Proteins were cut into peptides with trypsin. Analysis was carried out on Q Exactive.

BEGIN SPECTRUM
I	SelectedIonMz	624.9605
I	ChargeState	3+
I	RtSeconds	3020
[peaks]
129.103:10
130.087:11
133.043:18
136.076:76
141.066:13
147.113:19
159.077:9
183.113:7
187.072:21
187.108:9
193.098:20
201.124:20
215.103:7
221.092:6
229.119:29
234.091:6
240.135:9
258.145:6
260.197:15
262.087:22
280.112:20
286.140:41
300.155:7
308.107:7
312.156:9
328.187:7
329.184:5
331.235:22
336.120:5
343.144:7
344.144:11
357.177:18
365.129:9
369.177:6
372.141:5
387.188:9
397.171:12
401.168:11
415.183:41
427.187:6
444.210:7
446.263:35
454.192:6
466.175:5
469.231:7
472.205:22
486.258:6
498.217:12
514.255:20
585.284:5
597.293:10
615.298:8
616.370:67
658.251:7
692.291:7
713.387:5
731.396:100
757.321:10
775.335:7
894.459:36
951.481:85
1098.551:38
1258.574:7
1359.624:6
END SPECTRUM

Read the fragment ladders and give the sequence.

The precursor ion at m/z 624.9605 carries charge 3+, so its neutral mass is 1871.860 Da.

For the y series, read from the C-terminus and start from water plus a proton (19.018):
y1 147.113: +128.095 = K
y2 260.197: +113.084 = L/I
y3 331.235: +71.038 = A
y4 446.263: +115.028 = D
y6 616.370: +170.107 = perhaps A + V, or G + L/I (order unknown)
y7 731.396: +115.026 = D
y8 894.459: +163.063 = Y
y9 951.481: +57.022 = G
y10 1098.551: +147.070 = F
y11 1258.574: +160.023 = C(+57.02)
y12 1359.624: +101.050 = T
Spacing between the final y ion and MH+: 513.24 = a gap that this step does not resolve

Here is the b series, read from the N-terminus and starting from a proton (1.007):
b? 187.072: +186.065 = perhaps W, or A + D, or E + G (order unknown)
b? 286.140: +99.068 = V
b? 415.183: +129.043 = E
b? 514.255: +99.072 = V
b? 615.298: +101.043 = T
b? 775.335: +160.037 = C(+57.02)

So far the sequence reads [186.065]VEVTC[+57.0215]FGYD[170.107]DALK, with masses in place of the unread parts. L = Leu or Ile.

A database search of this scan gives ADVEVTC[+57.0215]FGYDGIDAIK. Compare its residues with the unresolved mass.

186.065 Da is AD, whose residues add up to 186.064.
170.107 Da is GI, whose residues add up to 170.106.
The whole peptide comes to 1871.861 Da, against 1871.860 measured.

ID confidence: almost certain, 99%
Peak annotations: 731.40 y7+ | 951.48 y9+ | 136.08 imm(Y) | 616.37 y6+ | 286.14 b3+ | 415.18 b4+ | 1098.55 y10+ | 894.46 y8+ | 446.26 y4+ | 229.12 VE internal | 331.24 y3+ | 262.09 TC[+57.0215] internal | 187.07 b2+ | 514.26 b5+ | 201.12 VT internal | 280.11 C[+57.0215]F-CO internal | 193.10 GY-CO internal | 147.11 y1+ | 357.18 GIDA internal | 133.04 imm(C(cam)) | 260.20 y2+ | 397.17 b4-H2O+ | 401.17 DGID internal | 344.14 DVE internal | 130.09 y1-NH3+ | 597.29 b6-H2O+ | 129.10 y1-H2O+ | 757.32 b7-H2O+ | 365.13 C[+57.0215]FG internal | 159.08 a2+ | 187.11 DV-CO internal | 387.19 a4+ | 615.30 b6+ | 328.19 VEV internal | 300.16 IDA internal | 1258.57 y11+ | 215.10 DV internal | 308.11 C[+57.0215]F internal | 775.34 b7+ | 183.11 VT-H2O internal | 258.15 a3+ | 234.09 TC[+57.0215]-CO internal | 221.09 GY internal | 486.26 a5+ | 1359.62 y12+ | 336.12 GYD internal | 713.39 y7-H2O+ | 466.18 TC[+57.0215]FG internal